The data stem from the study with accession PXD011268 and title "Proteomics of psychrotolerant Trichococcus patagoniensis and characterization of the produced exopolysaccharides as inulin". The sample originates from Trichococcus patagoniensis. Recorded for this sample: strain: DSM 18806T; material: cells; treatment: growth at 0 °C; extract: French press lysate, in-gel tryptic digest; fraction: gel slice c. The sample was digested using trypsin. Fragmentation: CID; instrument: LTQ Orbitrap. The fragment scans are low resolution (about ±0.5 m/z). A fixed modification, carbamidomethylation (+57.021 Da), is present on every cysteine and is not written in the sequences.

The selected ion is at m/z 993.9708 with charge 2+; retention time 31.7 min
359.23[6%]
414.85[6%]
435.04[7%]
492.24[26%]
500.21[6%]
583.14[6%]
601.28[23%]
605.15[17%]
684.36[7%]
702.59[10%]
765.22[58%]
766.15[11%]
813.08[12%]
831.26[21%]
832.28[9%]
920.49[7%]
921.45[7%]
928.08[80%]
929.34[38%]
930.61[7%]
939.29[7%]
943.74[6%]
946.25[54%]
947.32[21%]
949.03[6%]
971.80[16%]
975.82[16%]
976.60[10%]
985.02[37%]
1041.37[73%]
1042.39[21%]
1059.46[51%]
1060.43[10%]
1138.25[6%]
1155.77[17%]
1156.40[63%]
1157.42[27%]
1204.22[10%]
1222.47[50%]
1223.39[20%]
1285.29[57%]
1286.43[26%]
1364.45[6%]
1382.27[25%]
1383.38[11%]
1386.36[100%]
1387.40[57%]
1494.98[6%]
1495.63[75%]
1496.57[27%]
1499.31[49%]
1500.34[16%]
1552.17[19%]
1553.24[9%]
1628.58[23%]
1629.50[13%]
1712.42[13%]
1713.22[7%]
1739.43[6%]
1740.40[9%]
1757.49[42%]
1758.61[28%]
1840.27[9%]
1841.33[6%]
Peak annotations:
- 435.04: y4
- 492.24: y5 +G
- 605.15: y6 +I
- 765.22: y7 +C
- 928.08: y8 +Y
- 1041.37: y9 +L
- 1156.40: y10 +D
- 1285.29: y11 +E
- 1386.36: y12 +T
- 1499.31: y13 +L
- 1628.58: y14 +E
- 1757.49: y15 +E
- 943.74: y16(2+) +K
- 359.23: b3 +TKE
- 601.28: b5 +EL
- 831.26: b7 +TE
- 946.25: b8 +D
- 1059.46: b9 +L
- 1222.47: b10 +Y
- 1382.27: b11 +C
- 1495.63: b12 +I
- 1712.42: b14 +GC
- 1138.25: y10-18
- 1739.43: y15-18
- 583.14: b5-18
- 684.36: b6-18
- 813.08: b7-18
- 929.34: b8-17
- 1364.45: b11-18
- 985.02: precursor-18(2+)
- 766.15: y7 isotope
- 832.28: b7 isotope
- 947.32: b8 isotope
- 1060.43: b9 isotope
- 1157.42: y10 isotope
- 1223.39: b10 isotope
- 1286.43: y11 isotope
- 1383.38: b11 isotope
- 1387.40: y12 isotope
- 1496.57: b12 isotope
- 1500.34: y13 isotope
- 1629.50: y14 isotope
- 1758.61: y15 isotope
Call: TKEELTEDLYCIGCGAK
Chance of being right: 99%
Elemental formula: C83H135N21O31S2 | Precursor error: +9.9 ppm | Cleavages seen: 14 of 16 | From protein: Uncharacterized protein (C8U37_10199, A0A2T5IR23) | Organism: Trichococcus patagoniensis | Order not fixed by the main ion series: G15-K17